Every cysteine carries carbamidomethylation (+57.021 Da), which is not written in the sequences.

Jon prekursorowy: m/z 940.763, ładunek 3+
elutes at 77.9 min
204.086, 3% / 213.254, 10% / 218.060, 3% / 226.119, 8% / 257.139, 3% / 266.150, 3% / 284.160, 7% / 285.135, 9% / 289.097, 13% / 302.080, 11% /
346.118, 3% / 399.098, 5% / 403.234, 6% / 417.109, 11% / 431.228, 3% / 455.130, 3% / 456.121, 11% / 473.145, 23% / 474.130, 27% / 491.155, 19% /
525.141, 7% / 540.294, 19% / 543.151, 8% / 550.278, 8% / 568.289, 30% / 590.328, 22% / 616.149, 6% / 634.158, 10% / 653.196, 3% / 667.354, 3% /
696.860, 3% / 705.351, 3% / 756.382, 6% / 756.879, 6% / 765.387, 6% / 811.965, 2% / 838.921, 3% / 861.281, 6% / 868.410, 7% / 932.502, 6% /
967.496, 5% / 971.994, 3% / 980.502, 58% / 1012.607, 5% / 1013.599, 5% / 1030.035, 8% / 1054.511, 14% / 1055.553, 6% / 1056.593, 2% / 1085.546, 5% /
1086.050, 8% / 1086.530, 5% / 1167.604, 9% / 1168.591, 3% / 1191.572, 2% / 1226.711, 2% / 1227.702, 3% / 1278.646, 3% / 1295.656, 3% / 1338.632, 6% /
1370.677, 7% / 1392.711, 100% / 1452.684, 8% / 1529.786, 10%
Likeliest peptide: no confident match

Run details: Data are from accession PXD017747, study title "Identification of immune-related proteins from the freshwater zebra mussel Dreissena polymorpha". Origin (species): Dreissena polymorpha. Digested with trypsin. The experiment used Q Exactive HF as its mass spectrometer.